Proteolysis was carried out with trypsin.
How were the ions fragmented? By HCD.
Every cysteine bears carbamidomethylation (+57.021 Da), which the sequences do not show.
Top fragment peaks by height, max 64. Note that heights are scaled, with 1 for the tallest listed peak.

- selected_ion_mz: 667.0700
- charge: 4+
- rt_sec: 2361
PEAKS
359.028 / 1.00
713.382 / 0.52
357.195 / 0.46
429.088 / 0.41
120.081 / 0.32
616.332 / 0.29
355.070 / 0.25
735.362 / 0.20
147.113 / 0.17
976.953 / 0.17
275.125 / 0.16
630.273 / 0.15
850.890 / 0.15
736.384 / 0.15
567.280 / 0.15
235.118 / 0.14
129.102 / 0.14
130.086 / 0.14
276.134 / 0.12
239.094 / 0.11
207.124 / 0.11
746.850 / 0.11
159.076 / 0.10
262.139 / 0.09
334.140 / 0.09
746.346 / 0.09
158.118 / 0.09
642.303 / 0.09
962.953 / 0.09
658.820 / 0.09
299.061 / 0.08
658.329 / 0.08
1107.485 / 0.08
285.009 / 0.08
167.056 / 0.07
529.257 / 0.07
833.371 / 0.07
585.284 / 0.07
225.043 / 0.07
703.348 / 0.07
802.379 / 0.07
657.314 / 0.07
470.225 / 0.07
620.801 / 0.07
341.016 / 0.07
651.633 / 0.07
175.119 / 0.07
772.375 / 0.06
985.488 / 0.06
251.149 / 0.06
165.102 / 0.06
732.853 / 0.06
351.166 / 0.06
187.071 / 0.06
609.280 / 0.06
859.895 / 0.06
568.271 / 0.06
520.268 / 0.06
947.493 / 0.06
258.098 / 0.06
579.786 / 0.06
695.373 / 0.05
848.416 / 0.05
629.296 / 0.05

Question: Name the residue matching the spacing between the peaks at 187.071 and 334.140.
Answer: With a residue mass of 147.068, phenylalanine (F) matches the gap of 147.069.

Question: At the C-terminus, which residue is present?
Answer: K, that is, lysine.

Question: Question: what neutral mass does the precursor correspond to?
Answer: 2664.251 Da, i.e. (m/z − 1.00728) × 4.

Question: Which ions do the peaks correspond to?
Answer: 147.11 = y1, 262.14 = y2, 616.33 = y6, 713.38 = y7, 357.20 = y7++, 947.49 = y9, 520.27 = y14+++, 848.42 = y15++, 985.49 = y17++, 735.36 = y19+++, 187.07 = b2, 334.14 = b3, 833.37 = b7, 1107.49 = b9, 859.90 = b14++, 976.95 = b16++, 651.63 = b16+++, 129.10 = y1-H2O, 130.09 = y1-NH3, 695.37 = y7-H2O, 850.89 = b14-H2O++, 159.08 = a2, 207.12 = PH-CO internal, 235.12 = PH internal, 251.15 = HL internal, 275.13 = HH internal, 276.13 = FQ internal, 470.23 = PGTVD internal, 567.28 = PPGTVD internal, 120.08 = imm. F

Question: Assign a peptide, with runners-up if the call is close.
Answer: DAFQPHHHHHHHLSPHPPGTVDK (very strong, 99%)

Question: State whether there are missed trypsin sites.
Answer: There are none.

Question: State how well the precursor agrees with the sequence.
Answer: Calculated m/z: 667.0722; error: -3.2 ppm.

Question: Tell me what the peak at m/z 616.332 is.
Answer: Ion: y6. m/z: 616.332. Corresponds to the last 6 residues (PGTVDK), charge 1+.